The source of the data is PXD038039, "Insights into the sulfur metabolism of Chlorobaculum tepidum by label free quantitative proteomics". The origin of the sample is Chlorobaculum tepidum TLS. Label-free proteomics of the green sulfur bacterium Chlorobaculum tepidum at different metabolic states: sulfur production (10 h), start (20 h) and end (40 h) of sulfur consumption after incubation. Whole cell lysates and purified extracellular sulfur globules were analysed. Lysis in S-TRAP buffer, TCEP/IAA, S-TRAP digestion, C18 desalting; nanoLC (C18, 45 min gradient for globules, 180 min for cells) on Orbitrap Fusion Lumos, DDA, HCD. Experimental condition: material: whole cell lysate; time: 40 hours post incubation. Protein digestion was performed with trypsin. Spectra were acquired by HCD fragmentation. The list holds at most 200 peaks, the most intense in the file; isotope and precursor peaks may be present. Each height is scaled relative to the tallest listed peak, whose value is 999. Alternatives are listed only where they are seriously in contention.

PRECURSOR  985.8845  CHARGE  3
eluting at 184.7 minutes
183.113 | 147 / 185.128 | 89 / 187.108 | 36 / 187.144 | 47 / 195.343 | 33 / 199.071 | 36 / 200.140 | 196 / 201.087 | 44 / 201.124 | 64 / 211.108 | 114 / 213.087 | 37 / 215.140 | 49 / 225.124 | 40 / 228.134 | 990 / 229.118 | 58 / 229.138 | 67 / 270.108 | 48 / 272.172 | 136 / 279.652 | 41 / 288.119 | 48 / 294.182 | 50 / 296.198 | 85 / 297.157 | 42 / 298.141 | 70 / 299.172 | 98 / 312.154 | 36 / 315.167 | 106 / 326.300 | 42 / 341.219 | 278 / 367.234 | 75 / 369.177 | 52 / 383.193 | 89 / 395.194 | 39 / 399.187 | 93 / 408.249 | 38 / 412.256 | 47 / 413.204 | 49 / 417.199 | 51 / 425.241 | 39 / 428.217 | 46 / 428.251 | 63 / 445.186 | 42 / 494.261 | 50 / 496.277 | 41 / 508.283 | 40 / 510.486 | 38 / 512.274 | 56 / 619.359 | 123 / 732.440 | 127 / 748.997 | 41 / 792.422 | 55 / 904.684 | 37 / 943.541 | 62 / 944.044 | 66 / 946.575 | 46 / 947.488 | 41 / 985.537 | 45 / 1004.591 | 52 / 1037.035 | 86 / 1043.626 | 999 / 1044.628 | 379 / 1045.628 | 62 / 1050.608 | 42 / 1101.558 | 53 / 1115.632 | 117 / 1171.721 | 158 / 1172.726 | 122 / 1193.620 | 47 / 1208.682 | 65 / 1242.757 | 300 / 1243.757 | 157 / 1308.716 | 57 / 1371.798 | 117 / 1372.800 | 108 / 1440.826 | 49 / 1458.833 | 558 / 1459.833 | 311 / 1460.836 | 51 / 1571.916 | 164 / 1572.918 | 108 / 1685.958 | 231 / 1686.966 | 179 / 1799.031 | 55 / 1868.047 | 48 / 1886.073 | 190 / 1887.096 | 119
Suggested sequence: INLAESVETISLNISEAKPTIIFTVPR
Confidence: 99%
Chemical formula: C133H223N33O42
Calculated mass: 2954.6328 Da
Matched intensity: 79%
From protein: Long-chain-fatty-acid--CoA ligase, putative (CT1156, Q8KD98)
Position in protein: 293-319
Protein's organism: Chlorobaculum tepidum
Measured neutral mass: 2954.632 Da
Ions assigned: 272.172 (y2), 619.359 (y5), 732.440 (y6), 946.575 (y8), 1043.626 (y9), 1171.721 (y10), 1242.757 (y11), 1371.798 (y12), 1458.833 (y13), 1571.916 (y14), 1685.958 (y15), 1799.031 (y16), 1886.073 (y17), 943.541 (y17++), 1050.608 (y19++), 228.134 (b2), 341.219 (b3), 412.256 (b4), 1440.826 (y13-H2O), 211.108 (b2-NH3), 200.140 (a2), 183.113 (internal IS-H2O), 185.128 (internal LA), 187.108 (internal SV), 187.144 (internal TI-CO), 201.087 (internal AE), 201.124 (internal IS), 215.140 (internal TI), 229.118 (internal VE), 270.108 (internal AES-H2O), 288.119 (internal AES), 297.157 (internal SLN-H2O), 299.172 (internal NLA), 315.167 (internal SLN), 417.199 (internal SVET), 428.217 (internal NLAE), 428.251 (internal ISLN), 229.138 (b2 M+1), 944.044 (y17++ M+1), 1044.628 (y9 M+1), 1045.628 (y9 M+2), 1172.726 (y10 M+1), 1243.757 (y11 M+1), 1372.800 (y12 M+1), 1459.833 (y13 M+1), 1460.836 (y13 M+2), 1572.918 (y14 M+1), 1686.966 (y15 M+1)